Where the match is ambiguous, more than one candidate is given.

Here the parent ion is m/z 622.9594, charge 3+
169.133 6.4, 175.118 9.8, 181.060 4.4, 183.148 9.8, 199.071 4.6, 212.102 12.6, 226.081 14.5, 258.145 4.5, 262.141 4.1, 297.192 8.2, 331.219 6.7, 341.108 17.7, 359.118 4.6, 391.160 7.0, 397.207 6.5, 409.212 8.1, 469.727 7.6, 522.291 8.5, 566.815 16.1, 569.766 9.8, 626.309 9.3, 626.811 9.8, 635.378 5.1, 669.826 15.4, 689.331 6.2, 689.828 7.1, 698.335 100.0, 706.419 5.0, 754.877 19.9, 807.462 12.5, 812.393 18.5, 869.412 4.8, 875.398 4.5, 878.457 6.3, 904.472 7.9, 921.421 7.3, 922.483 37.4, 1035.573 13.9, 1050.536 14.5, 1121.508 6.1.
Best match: ENDLGSLAEYWEERR
How sure: very strong
Also possible: none close
Modified residues: none
Molecular formula: C80H119N23O29
Mass error: +1.1 ppm
Matched intensity: 58%
Cleavages seen: 10 of 14
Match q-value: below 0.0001
Source protein: DNA replication licensing factor MCM6 (MCM6, P53091)
Precursor neutral mass: 1865.856 Da
Residues whose order the peaks leave open: A8-E9, Y10-E13
Assignments:
698.335: y11^2
754.877: y12^2
812.393: y13^2
341.108: b3-18
669.826: y10^2
226.081: b2-18
175.118: y1
626.811: y9^2 13C
569.766: y8^2
626.309: y9^2
469.727: y6^2
921.421: y6-17
689.828: y11-17^2
331.219: y2
689.331: y11-18^2
1121.508: y8-17
869.412: y14^2
359.118: b3
258.145: LGS internal
Likely also present: GGPLDTAILFDK [z=2] - b3 212.102, y2 262.141, y4 522.291, y5 635.378, y7 807.462, y8 922.483, y9 1035.573

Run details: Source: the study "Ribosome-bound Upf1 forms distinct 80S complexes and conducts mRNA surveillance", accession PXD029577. Sample from Saccharomyces cerevisiae. The sample: method: Orbitrap Fusion Lumos, C-terminal FLAG tag dataset. Cleavage enzyme: trypsin.